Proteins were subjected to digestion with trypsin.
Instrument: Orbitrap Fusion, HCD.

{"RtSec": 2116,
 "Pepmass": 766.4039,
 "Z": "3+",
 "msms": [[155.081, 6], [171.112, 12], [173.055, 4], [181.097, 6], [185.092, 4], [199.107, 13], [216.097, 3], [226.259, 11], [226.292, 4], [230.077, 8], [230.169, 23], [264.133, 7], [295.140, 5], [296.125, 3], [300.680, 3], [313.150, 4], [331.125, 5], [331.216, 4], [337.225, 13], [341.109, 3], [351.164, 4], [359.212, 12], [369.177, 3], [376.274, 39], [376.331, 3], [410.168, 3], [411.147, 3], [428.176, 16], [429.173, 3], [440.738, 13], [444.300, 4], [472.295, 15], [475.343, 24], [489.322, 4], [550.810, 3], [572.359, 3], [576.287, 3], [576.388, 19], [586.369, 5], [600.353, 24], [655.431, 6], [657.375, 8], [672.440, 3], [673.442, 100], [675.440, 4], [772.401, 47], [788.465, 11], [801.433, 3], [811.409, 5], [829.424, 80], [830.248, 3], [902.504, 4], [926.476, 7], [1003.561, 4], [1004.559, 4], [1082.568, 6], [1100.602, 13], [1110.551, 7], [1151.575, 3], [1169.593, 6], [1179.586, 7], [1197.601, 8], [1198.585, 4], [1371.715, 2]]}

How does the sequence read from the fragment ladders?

The precursor ion (m/z 766.4039, charge 3+) has a neutral mass of 2296.190 Da.

y fragments, read from the C-terminus, starting with one water and one proton (19.018):
y1 376.274: +357.256 = K(+229.16)
y2 475.343: +99.069 = V
y3 576.388: +101.045 = T
y4 673.442: +97.054 = P
y5 788.465: +115.023 = D
y6 902.504: +114.039 = N
y7 1003.561: +101.057 = T
y8 1100.602: +97.041 = P
y 1371.715: +271.113 = a gap that could be D + R
The whole peptide (MH+) lies 925.48 above the last y ion, matching a stretch of undetermined residues

With a proton (1.007) as the starting point, the b ladder from the N-terminus reads:
b1 359.212: +358.205 = E with the terminal +229.16
b2 472.295: +113.083 = L/I
b3 600.353: +128.058 = Q
b4 657.375: +57.022 = G
b5 772.401: +115.026 = D
b6 829.424: +57.023 = G
b7 926.476: +97.052 = P
b9 1110.551: +184.075 = a gap that could be P + S
b10 1197.601: +87.050 = S

These singly charged ions give only part of the sequence: [+229.1629]-ELQGDGP(184.075 Da)SPTNDPTVK[+229.1629]. Mass does not tell L from I, so L stands for either.

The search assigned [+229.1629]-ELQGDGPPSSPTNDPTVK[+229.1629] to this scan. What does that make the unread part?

- PS: calculated 184.085, observed 184.075
Its calculated mass is 2296.195 Da, and the precursor gives 2296.190.

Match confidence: 0.99
Peak assignments: int GP = 155.081; int PT-CO = 171.112; int GD = 173.055; int PT-H2O = 181.097; int PS = 185.092; int PT = 199.107; int TN = 216.097; int ND = 230.077; tag ion = 230.169; int PTN-H2O = 295.140; int PTN = 313.150; int TND = 331.125; a1 = 331.216; y4++ = 337.225; b1 = 359.212; int PPSS = 369.177; y1 = 376.274; int PTND = 428.176; a2 = 444.300; b2 = 472.295; y2 = 475.343; y8++ = 550.810; a3 = 572.359; y3 = 576.388; b3 = 600.353; y4-H2O = 655.431; b4 = 657.375; y4 = 673.442; b5 = 772.401; y5 = 788.465; a6 = 801.433; b6-H2O = 811.409; b6 = 829.424; y6 = 902.504; b7 = 926.476; y7 = 1003.561; y7 13C = 1004.559; a9 = 1082.568; y8 = 1100.602; b9 = 1110.551; a10 = 1169.593; b10-H2O = 1179.586; b10 = 1197.601; y11 = 1371.715